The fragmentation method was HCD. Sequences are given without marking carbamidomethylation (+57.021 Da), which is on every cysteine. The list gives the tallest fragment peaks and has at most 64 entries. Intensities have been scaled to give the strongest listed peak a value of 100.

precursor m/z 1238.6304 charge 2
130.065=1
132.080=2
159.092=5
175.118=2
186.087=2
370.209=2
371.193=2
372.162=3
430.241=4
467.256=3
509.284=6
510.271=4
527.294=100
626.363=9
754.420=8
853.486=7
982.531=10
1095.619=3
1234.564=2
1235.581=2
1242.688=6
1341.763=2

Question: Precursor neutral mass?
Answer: By the relation M = (m/z − 1.00728) × 2, M is 2475.246 Da.

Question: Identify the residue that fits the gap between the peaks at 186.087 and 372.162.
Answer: A residue mass of 186.079, that of tryptophan (W), matches the observed gap of 186.075.

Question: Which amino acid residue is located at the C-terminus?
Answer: Arginine, symbol R.

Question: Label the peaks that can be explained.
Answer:
159.09	W immonium
175.12	y_1
186.09	b_2
372.16	b_3
430.24	y_4
509.28	y_5-H2O
510.27	y_5-NH3
527.29	y_5
626.36	y_6
754.42	y_7
853.49	y_8
982.53	y_9
1095.62	y_10
1234.56	b_10
1242.69	y_11
1341.76	y_12

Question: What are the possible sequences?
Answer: GQWYQTLEEVFIEVQVPPGTR [confident, 99%]